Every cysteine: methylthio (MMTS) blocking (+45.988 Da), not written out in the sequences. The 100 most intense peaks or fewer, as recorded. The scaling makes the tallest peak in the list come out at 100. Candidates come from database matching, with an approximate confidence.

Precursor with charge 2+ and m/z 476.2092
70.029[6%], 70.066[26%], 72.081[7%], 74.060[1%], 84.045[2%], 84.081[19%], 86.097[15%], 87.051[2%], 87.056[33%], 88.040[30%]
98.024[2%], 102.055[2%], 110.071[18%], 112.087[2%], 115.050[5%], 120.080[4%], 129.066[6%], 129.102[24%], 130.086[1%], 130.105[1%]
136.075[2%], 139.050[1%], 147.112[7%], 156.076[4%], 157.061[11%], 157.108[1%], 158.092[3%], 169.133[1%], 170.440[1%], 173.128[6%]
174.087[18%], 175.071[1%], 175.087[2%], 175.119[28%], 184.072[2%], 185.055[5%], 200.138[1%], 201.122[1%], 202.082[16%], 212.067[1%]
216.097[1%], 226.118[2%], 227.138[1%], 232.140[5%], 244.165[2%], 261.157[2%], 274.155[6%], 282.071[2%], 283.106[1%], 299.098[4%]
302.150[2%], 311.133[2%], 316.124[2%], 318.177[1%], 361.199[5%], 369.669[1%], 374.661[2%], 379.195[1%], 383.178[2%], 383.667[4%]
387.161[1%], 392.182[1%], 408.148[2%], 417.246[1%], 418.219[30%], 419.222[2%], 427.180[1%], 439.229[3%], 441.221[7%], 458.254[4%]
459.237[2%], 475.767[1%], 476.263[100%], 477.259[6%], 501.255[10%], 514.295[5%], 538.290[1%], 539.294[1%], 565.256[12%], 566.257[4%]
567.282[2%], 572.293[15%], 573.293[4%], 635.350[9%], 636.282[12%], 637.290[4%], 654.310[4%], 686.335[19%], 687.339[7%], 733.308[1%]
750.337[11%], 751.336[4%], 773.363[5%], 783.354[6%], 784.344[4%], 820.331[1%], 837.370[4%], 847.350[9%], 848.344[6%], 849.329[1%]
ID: NSNAM(ox)GWR
Conf.: very strong, 99%
Mods: oxidation on M5; Elemental formula: C38H58N14O13S; Calculated mass: 950.4028 Da; Precursor error: +1.0 ppm; Intensity explained: 38%; Cleavages seen: 7 of 7; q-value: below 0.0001; Protein: Long-chain-fatty-acid--CoA ligase 1 (FAA1, P30624); Protein positions: 55-62; Observed mass: 950.404 Da; Residues the ladder does not order: none
Peaks accounted for: a(1)+ 87.056; immonium R-NH3 112.087; y(1)-H2O+ 157.108; y(1)-NH3+ 158.092; a(2)+ 174.087; y(1)+ 175.119; b(2)-H2O+ 184.072; b(2)-NH3+ 185.055; b(2)+ 202.082; b(3)-NH3+ 299.098; b(3)+ 316.124; y(2)+ 361.199; b(4)+ 387.161; y(3)+ 418.219; y(3)+ isotope 419.222; y(4)-CH4SO+ 501.255; y(4)+ 565.256; y(4)+ isotope 566.257; y(5)-CH4SO+ 572.293; y(5)-CH4SO+ isotope 573.293; y(5)+ 636.282; y(5)+ isotope 637.290; y(6)-CH4SO+ 686.335; y(6)-CH4SO+ isotope 687.339; y(6)-NH3+ 733.308; y(6)+ 750.337; y(6)+ isotope 751.336; y(7)-CH4SO+ 773.363; y(7)-NH3+ 820.331; y(7)+ 837.370

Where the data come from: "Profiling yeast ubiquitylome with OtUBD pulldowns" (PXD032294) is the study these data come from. In terms of species, the sample is from Saccharomyces cerevisiae. The digestion used trypsin. Run on Q Exactive.